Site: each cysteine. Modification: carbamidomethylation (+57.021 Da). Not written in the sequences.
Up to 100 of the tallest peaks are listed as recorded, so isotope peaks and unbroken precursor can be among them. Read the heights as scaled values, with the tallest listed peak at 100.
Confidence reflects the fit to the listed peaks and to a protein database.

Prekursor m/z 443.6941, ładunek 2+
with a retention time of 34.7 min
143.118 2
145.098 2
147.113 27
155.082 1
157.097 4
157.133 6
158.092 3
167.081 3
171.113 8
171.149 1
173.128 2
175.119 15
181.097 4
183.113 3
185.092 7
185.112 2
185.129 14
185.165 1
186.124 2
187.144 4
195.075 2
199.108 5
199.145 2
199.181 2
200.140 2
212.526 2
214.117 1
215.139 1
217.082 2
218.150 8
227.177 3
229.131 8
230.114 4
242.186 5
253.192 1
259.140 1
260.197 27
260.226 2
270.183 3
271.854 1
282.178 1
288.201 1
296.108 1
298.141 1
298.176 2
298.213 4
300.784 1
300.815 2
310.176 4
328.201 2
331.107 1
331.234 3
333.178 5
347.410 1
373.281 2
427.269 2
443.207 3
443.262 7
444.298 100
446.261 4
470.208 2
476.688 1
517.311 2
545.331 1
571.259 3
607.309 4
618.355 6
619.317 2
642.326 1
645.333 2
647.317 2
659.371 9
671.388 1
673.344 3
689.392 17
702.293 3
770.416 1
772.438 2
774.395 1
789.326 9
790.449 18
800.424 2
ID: PSMTCYK
Certainty: secure, 99%
Not ruled out: none in contention
PTMs: only the fixed ones; Error: +1.3 ppm; Cleavages seen: 6 of 6; Protein: Methylmalonate-semialdehyde/malonate-semialdehyde dehydrogenase [acylating], mitochondrial (Aldh6a1, Q02253); Location: 409-415; Observed mass: 885.374 Da; Residues whose order the peaks leave open: none
Marked peaks: 147.113: y1, 310.176: y2, 470.208: y3, 571.259: y4, 702.293: y5, 789.326: y6, 185.092: b2, 167.081: b2-H2O, 157.097: a2

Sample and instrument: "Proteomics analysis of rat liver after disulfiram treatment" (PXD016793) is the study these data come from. This sample is of Rattus norvegicus origin. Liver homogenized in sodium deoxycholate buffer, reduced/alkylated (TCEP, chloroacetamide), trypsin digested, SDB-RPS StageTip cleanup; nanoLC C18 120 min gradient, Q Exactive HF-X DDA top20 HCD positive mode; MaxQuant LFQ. Experimental condition: strain: Sprague-Dawley; material: liver; treatment: disulfiram; dose: 100 mg/kg body weight; medium: standard diet; time: 12 weeks. Enzymatic digestion was performed using trypsin. Peptides were fragmented with HCD.